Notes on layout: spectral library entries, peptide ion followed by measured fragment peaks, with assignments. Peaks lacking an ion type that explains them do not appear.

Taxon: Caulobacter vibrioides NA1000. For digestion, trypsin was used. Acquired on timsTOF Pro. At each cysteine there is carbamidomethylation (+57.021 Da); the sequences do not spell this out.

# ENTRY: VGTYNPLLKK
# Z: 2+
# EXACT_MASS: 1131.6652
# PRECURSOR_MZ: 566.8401
250.120 Th / 43 int. YN-CO, 275.208 Th / 245 y2, 278.114 Th / 54 int. YN, 375.165 Th / 48 int. YNP, 379.163 Th / 62 int. TYN, 388.293 Th / 204 y3, 438.275 Th / 266 y7++, 452.324 Th / 45 int. PLLK, 488.253 Th / 46 int. YNPL, 501.377 Th / 393 y4,
517.242 Th / 106 b5-H2O, 518.224 Th / 120 b5-NH3, 557.835 Th / 336 p-H2O++, 598.431 Th / 999 y5, 695.445 Th / 105 y6-NH3, 712.470 Th / 516 y6, 717.397 Th / 63 a7, 727.375 Th / 90 b7-H2O, 745.393 Th / 138 b7, 875.538 Th / 196 y7,
959.564 Th / 50 y8-NH3, 976.594 Th / 149 y8, 1015.591 Th / 68 y9-H2O, 1033.607 Th / 810 y9, 1132.669 Th / 765 p
//
Confidence: 0.99

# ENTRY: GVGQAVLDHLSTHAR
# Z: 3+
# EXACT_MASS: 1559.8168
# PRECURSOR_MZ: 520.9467
299.171 Th / 109 int. QAV, 356.194 Th / 202 int. VGQA, 396.183 Th / 117 b5-NH3, 397.186 Th / 129 int. STHA, 411.226 Th / 114 y7++, 468.738 Th / 256 y8++, 516.273 Th / 129 y9-H2O++, 525.275 Th / 256 y9++, 571.292 Th / 866 y5, 574.816 Th / 505 y10++,
575.315 Th / 523 y10++ iso1, 667.348 Th / 114 y6-NH3, 684.388 Th / 168 y6, 694.354 Th / 91 y13-NH3++, 821.442 Th / 514 y7, 1049.552 Th / 154 y9, 1219.657 Th / 613 y11, 1404.730 Th / 999 y13
//
Confidence: 0.99

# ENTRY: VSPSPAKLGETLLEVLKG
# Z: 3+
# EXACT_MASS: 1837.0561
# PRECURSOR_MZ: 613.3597
317.215 Th / 41 y3, 353.179 Th / 61 b4-H2O, 416.283 Th / 13 y4, 545.323 Th / 107 y5, 658.407 Th / 43 y6, 725.436 Th / 72 y14-H2O++, 768.961 Th / 59 y15-H2O++, 777.960 Th / 299 y15++, 780.469 Th / 73 b8, 817.480 Th / 54 y16-H2O++,
826.486 Th / 153 y16++, 1171.698 Th / 45 y11, 1467.875 Th / 362 y14, 1554.903 Th / 640 y15, 1651.965 Th / 999 y16, 1739.004 Th / 354 y17
//
Confidence: 0.99

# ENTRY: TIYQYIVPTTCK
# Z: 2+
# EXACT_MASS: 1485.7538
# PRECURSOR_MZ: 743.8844
262.086 Th / 16 int. TC, 277.157 Th / 23 int. IY, 292.129 Th / 194 int. YQ, 307.139 Th / 13 y2, 360.195 Th / 14 b3-H2O, 378.206 Th / 88 b3, 390.185 Th / 26 y3-H2O, 405.215 Th / 53 int. IYQ, 408.191 Th / 68 y3, 455.195 Th / 95 int. YQY,
506.262 Th / 118 b4, 509.238 Th / 45 y4, 546.278 Th / 46 y9-H2O++, 568.276 Th / 73 int. IYQY, 588.277 Th / 14 y5-H2O, 606.290 Th / 999 y5, 641.329 Th / 86 a5, 669.323 Th / 104 b5, 705.360 Th / 425 y6, 754.415 Th / 29 a6,
764.395 Th / 48 b6-H2O, 782.403 Th / 53 b6, 818.445 Th / 224 y7, 863.464 Th / 18 b7-H2O, 981.506 Th / 324 y8, 1092.547 Th / 34 y9-NH3, 1109.569 Th / 111 y9, 1272.637 Th / 181 y10
//
Confidence: 0.99

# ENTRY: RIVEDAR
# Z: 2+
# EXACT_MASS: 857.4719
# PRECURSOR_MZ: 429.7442
229.127 Th / 18 y2-NH3, 242.199 Th / 43 a2, 246.156 Th / 452 y2, 252.181 Th / 20 b2-H2O, 253.170 Th / 19 b2-NH3, 316.113 Th / 27 int. EDA, 344.145 Th / 85 int. VED, 352.239 Th / 26 b3-NH3, 361.182 Th / 22 y3, 369.262 Th / 105 b3,
421.230 Th / 84 p-NH3++, 470.311 Th / 138 a4, 472.210 Th / 24 y4-H2O, 490.221 Th / 105 y4, 498.303 Th / 116 b4, 589.291 Th / 194 y5, 595.318 Th / 11 b5-H2O, 596.304 Th / 314 b5-NH3, 613.331 Th / 999 b5, 685.354 Th / 46 y6-NH3,
702.377 Th / 232 y6, 858.482 Th / 959 p
//
Confidence: 0.99